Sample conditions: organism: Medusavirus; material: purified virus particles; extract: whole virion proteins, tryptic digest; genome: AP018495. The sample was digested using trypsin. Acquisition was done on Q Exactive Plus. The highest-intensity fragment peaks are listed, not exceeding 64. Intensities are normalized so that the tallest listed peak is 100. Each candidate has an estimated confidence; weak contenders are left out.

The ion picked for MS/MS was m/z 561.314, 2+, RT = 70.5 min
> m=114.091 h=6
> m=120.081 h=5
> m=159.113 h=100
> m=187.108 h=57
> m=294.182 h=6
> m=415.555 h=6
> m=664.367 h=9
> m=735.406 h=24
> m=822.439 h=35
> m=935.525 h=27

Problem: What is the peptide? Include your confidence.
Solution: SVLSAAVEAFK (very high)

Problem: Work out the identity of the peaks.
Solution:
ion	m/z
a2	159.113
b2	187.108
y8	822.439
y9	935.525
y7	735.406
y6	664.367
y2	294.182
imm. F	120.081

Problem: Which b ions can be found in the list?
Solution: b2.

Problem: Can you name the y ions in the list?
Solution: y2, y6, y7, y8 and y9.

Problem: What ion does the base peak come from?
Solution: That peak, m/z 159.113, is a2: the first 2 residues (SV), charge 1+, minus CO.

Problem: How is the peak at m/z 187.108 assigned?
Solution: The peak at m/z 187.108 is b2: the first 2 residues (SV), charge 1+.